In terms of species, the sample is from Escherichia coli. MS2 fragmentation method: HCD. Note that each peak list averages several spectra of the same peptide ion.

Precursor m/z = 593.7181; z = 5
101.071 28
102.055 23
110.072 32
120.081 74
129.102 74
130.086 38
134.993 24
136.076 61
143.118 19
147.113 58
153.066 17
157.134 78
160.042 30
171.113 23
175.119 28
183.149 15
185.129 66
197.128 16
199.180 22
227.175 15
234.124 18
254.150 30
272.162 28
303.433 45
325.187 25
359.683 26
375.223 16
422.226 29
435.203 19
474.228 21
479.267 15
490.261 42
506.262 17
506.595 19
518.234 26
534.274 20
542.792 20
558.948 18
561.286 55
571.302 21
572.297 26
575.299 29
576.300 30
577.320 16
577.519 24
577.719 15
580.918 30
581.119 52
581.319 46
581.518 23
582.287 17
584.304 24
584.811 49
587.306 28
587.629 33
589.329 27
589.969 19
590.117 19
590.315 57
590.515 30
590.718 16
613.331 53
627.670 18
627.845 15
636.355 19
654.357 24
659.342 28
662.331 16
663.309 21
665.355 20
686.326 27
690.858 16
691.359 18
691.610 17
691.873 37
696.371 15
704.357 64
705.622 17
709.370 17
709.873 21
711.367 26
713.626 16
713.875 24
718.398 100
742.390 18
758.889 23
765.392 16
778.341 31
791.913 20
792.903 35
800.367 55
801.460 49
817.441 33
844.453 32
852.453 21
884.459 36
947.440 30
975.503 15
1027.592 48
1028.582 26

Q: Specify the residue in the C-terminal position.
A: K (lysine).

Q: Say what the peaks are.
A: 147.11 -> y1 +K, 375.22 -> y3 +LD, 975.50 -> y8, 613.33 -> y10(2+) +HI, 718.40 -> y12(2+) +PL, 479.27 -> y12(3+), 791.91 -> y13(2+) +M(ox), 884.46 -> y15(2+) +GQ, 589.97 -> y15(3+), 627.67 -> y16(3+) +L, 665.36 -> y17(3+) +L, 185.13 -> b2 +LA, 742.39 -> b6, 422.23 -> b7(2+) +T, 542.79 -> b9(2+) +QL, 627.85 -> b11(2+) +LG, 691.87 -> b12(2+) +Q, 765.39 -> b13(2+) +M(ox), 129.10 -> y1-H2O, 130.09 -> y1-NH3, 709.87 -> y12-NH3(2+), 852.45 -> y15-CH4SO(2+), 587.31 -> b5-H2O, 534.27 -> b9-NH3(2+), 157.13 -> a2, 580.92 -> prec-CH4SO(5+), 590.12 -> prec-H2O(5+), 590.32 -> prec-NH3(5+), 101.07 -> imm. Q, 102.06 -> imm. E, 110.07 -> imm. H, 136.08 -> imm. Y, 581.12 -> prec-CH4SO(5+) M+1, 581.32 -> prec-CH4SO(5+) M+2, 581.52 -> prec-CH4SO(5+) M+3, 590.52 -> prec-NH3(5+) M+1, 590.72 -> prec-NH3(5+) M+2

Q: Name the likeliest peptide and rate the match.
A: LAEKYHTQLLGQM(ox)PLHISLREDLDK [0.99]

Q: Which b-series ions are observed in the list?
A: b2, b6, b7, b9, b11, b12 and b13.

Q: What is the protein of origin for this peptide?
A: Iron-sulfur cluster carrier protein (mrp, P0AF08), residues 301 to 325.

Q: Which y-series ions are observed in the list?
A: y1, y3, y8, y10, y12, y13, y15, y16 and y17.